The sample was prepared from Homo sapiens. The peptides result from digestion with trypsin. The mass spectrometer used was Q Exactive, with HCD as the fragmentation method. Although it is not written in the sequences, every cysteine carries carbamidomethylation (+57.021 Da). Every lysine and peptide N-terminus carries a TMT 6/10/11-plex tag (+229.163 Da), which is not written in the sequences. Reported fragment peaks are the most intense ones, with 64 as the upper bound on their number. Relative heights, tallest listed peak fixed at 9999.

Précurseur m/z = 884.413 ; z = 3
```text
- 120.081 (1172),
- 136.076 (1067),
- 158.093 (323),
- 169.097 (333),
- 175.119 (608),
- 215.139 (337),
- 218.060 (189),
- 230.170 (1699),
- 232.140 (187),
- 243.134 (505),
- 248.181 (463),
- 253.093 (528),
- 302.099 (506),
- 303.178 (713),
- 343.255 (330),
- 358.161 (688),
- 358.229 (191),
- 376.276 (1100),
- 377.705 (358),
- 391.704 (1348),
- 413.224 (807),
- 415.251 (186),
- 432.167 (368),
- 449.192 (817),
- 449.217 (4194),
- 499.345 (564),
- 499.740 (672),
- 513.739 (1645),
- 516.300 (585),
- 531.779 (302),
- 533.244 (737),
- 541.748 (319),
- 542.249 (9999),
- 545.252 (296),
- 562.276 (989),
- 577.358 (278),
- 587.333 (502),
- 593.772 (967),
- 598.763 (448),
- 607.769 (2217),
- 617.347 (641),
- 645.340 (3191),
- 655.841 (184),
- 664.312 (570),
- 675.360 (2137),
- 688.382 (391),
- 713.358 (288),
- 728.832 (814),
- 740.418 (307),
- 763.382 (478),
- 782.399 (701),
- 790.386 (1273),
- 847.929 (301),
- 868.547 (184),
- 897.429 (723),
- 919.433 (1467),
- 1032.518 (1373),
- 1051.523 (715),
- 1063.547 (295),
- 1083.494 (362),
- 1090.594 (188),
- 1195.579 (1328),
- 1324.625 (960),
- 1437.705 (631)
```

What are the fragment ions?
136.08 Y immonium, 158.09 y(1)-17, 175.12 y(1), 215.14 internal LE-28, 218.06 internal GC, 230.17 whole tag, 232.14 y(2), 243.13 internal LE, 253.09 internal HD, 302.10 internal DEG, 358.16 internal LED, 391.70 b(5)^2, 415.25 b(2), 432.17 y(4)-17, 449.19 y(4), 449.22 b(6)^2, 513.74 b(7)^2, 516.30 b(3), 533.24 b(8)-18^2, 542.25 b(8)^2, 545.25 y(5)-17, 562.28 y(5), 598.76 b(9)-18^2, 607.77 b(9)^2, 617.35 a(4), 645.34 b(4), 664.31 b(10)^2, 675.36 y(6), 728.83 b(11)^2, 782.40 b(5), 790.39 y(7), 897.43 b(6), 919.43 y(8), 1032.52 y(9), 1083.49 b(8), 1195.58 y(10), 1324.63 y(11), 1437.71 y(12)

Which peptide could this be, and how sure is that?
  GQTEHDEGMLEYLEDIIGCGR (prob. 0.99)

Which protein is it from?
Structural maintenance of chromosomes protein 4 (SMC4, Q9NTJ3), residues 242 to 262.

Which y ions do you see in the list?
y1, y2, y4, y5, y6, y7, y8, y9, y10, y11 and y12.

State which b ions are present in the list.
b2, b3, b4, b5, b6, b7, b8, b9, b10 and b11.

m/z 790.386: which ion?
The identity of the m/z 790.386 peak is y(7): the last 7 residues (DIIGCGR), charge 1+.